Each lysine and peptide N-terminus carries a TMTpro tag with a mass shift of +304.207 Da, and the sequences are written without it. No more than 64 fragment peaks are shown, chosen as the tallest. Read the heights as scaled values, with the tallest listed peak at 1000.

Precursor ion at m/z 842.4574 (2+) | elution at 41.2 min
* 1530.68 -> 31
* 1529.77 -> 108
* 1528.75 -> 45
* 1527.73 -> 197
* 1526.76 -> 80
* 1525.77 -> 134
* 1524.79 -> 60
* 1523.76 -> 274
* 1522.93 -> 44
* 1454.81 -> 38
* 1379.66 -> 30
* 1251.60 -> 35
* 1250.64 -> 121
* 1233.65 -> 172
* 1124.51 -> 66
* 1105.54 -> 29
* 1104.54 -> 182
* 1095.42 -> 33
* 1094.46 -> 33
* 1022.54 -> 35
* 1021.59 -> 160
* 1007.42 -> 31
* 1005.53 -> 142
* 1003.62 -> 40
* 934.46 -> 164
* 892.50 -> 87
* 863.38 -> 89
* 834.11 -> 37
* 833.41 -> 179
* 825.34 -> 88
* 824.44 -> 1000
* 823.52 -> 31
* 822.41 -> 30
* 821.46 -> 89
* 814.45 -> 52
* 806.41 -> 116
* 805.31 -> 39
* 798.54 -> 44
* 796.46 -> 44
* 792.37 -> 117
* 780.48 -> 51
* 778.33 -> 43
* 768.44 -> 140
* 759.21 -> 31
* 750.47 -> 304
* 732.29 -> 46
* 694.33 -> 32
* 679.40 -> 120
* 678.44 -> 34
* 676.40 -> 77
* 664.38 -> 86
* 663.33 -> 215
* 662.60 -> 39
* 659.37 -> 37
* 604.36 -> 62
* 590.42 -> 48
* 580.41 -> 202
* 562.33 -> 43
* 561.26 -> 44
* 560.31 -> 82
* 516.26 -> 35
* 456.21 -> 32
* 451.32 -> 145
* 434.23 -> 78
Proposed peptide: EGGDEAAAVEK
Confidence: very high
Molecular formula: C59[13C]14H120N14[15N]4O26; Calculated monoisotopic mass: 1682.8972 Da; Precursor mass error: +1.8 ppm; Share of listed intensity explained: 44%; Protein: A-kinase anchor protein 200 (Akap200, Q9VLL3); Position in protein: 52-62; Taxon: Drosophila melanogaster; Observed mass: 1682.900 Da
What each peak is:
434.23: b1
451.32: y1
580.41: y2
663.33: b4
664.38: b4 M+1
679.40: y3
750.47: y4
792.37: b5
821.46: y5
822.41: y5 M+1
833.41: prec-H2O^2
863.38: b6
892.50: y6
934.46: b7
1003.62: y7-H2O
1005.53: b8
1021.59: y7
1022.54: y7 M+1
1104.54: b9
1105.54: b9 M+1
1233.65: b10 or y10-NH3
1250.64: y10
1251.60: y10 M+1

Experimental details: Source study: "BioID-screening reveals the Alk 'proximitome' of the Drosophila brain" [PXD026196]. The biological material was derived from Drosophila melanogaster. Conditions of this sample: material: larval brain; extract: streptavidin pull-down of biotinylated proteins. The proteins had been digested by trypsin. The instrument in this experiment was Orbitrap Fusion Lumos; ions were fragmented by CID. Expect fragment mass errors of up to 0.5 m/z.